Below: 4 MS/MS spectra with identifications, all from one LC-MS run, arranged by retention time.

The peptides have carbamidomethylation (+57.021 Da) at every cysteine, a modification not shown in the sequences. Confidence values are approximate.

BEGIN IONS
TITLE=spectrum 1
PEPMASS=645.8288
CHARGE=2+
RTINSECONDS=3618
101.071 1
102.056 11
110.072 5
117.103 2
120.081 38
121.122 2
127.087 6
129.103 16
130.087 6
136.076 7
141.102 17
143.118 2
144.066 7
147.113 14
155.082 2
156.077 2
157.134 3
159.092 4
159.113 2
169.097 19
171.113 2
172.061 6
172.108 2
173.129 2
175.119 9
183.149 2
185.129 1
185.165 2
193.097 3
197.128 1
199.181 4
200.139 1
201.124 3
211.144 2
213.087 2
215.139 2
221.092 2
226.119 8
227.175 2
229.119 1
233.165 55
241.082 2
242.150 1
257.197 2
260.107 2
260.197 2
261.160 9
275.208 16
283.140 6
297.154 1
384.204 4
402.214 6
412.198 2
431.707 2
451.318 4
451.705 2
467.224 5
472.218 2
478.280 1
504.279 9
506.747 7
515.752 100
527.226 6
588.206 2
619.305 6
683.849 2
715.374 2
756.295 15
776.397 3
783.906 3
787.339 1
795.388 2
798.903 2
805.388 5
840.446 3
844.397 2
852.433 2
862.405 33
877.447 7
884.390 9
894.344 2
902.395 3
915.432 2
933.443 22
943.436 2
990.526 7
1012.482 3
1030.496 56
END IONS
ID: FIPAGWDNDKK (prob. 99%)
Modified residues: none; Elemental formula: C60H87N15O17; Calculated mass: 1289.6404 Da; Precursor error: +2.0 ppm
Fragment ions: y1 = 147.113, y2 = 275.208, y4 = 504.279, y5 = 619.305, y6 = 805.388, y7 = 862.405, y7++ = 431.707, y8 = 933.443, y8++ = 467.224, y9 = 1030.496, y9++ = 515.752, b2 = 261.160, y1-H2O = 129.103, y1-NH3 = 130.087, y2-H2O = 257.197, y7-H2O = 844.397, y8-H2O = 915.432, y9-H2O = 1012.482, y9-H2O++ = 506.747, b8-NH3 = 884.390, a2 = 233.165, int PA-CO = 141.102, int PA = 169.097, int IP-CO = 183.149, int IP = 211.144, int PAG = 226.119, int PAGW = 412.198, int PAGWD = 527.226, imm F = 120.081, imm W = 159.092

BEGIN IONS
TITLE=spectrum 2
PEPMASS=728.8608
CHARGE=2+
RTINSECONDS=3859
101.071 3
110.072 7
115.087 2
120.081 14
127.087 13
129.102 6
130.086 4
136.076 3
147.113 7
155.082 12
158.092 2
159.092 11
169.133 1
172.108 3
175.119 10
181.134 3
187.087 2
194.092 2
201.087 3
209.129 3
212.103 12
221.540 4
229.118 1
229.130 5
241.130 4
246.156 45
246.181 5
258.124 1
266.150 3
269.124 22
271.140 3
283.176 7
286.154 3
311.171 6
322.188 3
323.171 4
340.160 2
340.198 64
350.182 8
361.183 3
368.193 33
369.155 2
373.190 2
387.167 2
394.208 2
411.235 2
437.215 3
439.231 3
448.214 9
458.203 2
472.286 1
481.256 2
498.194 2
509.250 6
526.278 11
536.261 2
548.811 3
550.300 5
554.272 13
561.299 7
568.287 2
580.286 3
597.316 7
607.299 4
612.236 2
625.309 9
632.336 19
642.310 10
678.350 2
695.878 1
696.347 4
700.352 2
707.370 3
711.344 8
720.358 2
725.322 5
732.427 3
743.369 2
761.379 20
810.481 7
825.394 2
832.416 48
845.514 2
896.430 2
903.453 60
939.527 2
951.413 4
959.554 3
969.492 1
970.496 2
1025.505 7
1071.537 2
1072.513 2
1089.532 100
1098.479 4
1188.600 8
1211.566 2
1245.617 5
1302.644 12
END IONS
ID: GPGGVWAAEAISDAR (prob. 99%)
Modified residues: none; Elemental formula: C63H97N19O21; Calculated mass: 1455.7106 Da; Precursor error: -2.5 ppm
Fragment ions: y1 = 175.119, y2 = 246.156, y3 = 361.183, y4 = 448.214, y5 = 561.299, y6 = 632.336, y7 = 761.379, y8 = 832.416, y9 = 903.453, y10 = 1089.532, y11 = 1188.600, y12 = 1245.617, y13 = 1302.644, y14++ = 700.352, b2 = 155.082, b3 = 212.103, b4 = 269.124, b5 = 368.193, b6 = 554.272, b7 = 625.309, b8 = 696.347, b9 = 825.394, b10 = 896.430, b13 = 1211.566, y1-NH3 = 158.092, y2-NH3 = 229.130, y7-H2O = 743.369, y10-NH3 = 1072.513, b3-H2O = 194.092, b5-H2O = 350.182, b6-H2O = 536.261, b7-H2O = 607.299, a2 = 127.087, a4 = 241.130, a5 = 340.198, a6 = 526.278, a7 = 597.316, int AE = 201.087, int WA = 258.124, int VW = 286.154, int PGGV = 311.171, int WAAE = 458.203, int PGGVWA = 568.287, imm W = 159.092

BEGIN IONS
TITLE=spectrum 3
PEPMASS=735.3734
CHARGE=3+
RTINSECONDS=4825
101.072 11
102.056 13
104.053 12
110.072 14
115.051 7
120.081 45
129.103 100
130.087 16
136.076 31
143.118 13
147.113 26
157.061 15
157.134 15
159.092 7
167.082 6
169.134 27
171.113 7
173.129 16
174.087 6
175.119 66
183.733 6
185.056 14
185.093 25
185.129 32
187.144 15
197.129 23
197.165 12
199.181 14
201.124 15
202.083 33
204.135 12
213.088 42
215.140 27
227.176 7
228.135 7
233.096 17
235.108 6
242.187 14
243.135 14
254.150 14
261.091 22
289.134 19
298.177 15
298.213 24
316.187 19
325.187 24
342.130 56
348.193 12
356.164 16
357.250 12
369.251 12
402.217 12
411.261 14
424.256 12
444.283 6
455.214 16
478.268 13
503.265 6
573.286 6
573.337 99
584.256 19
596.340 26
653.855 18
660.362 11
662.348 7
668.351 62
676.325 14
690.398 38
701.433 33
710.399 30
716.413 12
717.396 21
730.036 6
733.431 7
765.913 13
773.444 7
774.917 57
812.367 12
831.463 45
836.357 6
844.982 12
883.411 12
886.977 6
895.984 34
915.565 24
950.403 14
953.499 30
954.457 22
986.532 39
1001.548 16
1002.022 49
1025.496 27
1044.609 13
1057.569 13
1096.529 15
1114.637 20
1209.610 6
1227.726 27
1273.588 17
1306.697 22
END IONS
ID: SNPDEIEIDFETLKPSTLR (prob. 99%)
Modified residues: none; Elemental formula: C96H154N24O35; Calculated mass: 2203.1008 Da; Precursor error: -1.1 ppm
Fragment ions: y1 = 175.119, y5 = 573.337, y6 = 701.433, y8 = 915.565, y9 = 1044.609, y10++ = 596.340, y11 = 1306.697, y11++ = 653.855, y12++ = 710.399, y13++ = 774.917, y14++ = 831.463, y15++ = 895.984, y16++ = 953.499, y17++ = 1002.022, y17+++ = 668.351, b2 = 202.083, y13-H2O++ = 765.913, y15-H2O++ = 886.977, b2-NH3 = 185.056, a2 = 174.087, int PDE = 342.130, int PDEI = 455.214, int PDEIE = 584.256, imm E = 102.056, imm F = 120.081
Likely interfering peptide: EMLAAACQMFLGK [z=2] - y1 = 147.113, y2 = 204.135, b2 = 261.091, y8 = 954.457, y9 = 1025.496, y10 = 1096.529, y11 = 1209.610

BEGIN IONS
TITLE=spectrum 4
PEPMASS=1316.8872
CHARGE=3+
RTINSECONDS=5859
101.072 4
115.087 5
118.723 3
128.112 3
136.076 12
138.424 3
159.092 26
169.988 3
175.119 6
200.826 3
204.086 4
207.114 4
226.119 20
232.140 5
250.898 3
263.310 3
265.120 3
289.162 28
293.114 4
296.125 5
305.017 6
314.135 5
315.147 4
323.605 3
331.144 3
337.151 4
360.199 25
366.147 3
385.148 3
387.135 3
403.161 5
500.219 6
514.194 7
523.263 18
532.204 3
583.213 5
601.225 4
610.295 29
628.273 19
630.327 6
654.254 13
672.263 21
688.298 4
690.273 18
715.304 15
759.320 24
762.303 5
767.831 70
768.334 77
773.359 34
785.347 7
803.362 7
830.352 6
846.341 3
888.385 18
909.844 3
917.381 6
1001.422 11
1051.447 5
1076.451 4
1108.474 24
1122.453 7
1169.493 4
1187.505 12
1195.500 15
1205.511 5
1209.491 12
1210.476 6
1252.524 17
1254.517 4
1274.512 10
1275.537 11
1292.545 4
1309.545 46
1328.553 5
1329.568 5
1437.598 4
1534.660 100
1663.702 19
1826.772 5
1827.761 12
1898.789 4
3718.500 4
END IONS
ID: ETWDSAIDTWSPSEWQMAYEPQGGSGYDYSYAGGR picked at isotope +1 (prob. 90%)
Modified residues: none; Elemental formula: C175H235N43O61S; Calculated mass: 3946.6329 Da
Fragment ions: y1 = 175.119, y2 = 232.140, y3 = 289.162, y4 = 360.199, y5 = 523.263, y6 = 610.295, y7 = 773.359, y8 = 888.385, y9 = 1051.447, y10 = 1108.474, y11 = 1195.500, y12 = 1252.524, y13 = 1309.545, y14 = 1437.598, y15 = 1534.660, y15++ = 767.831, y16 = 1663.702, y17 = 1826.772, y24++ = 1328.553, b4 = 532.204, b6 = 690.273, b7 = 803.362, b10 = 1205.511, b11 = 1292.545, y15-NH3++ = 759.320, b4-H2O = 514.194, b5-H2O = 601.225, b6-H2O = 672.263, b7-H2O = 785.347, b9-H2O = 1001.422, b10-H2O = 1187.505, int PQ = 226.119, int YE-CO = 265.120, int YE = 293.114, int PSE-H2O = 296.125, int PSE = 314.135, int WQ = 315.147, int QMA = 331.144, int MAY = 366.147, int TWD-H2O = 385.148, int TWD = 403.161, int PSEWQ = 628.273, imm Q = 101.072, imm Y = 136.076, imm W = 159.092, y15++ 13C = 768.334, y17 13C = 1827.761

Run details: Taxonomy: Homo sapiens. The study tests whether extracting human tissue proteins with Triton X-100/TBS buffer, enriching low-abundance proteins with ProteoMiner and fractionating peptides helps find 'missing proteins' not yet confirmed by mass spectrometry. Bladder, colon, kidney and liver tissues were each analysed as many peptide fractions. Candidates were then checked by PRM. Fragmentation was done with HCD.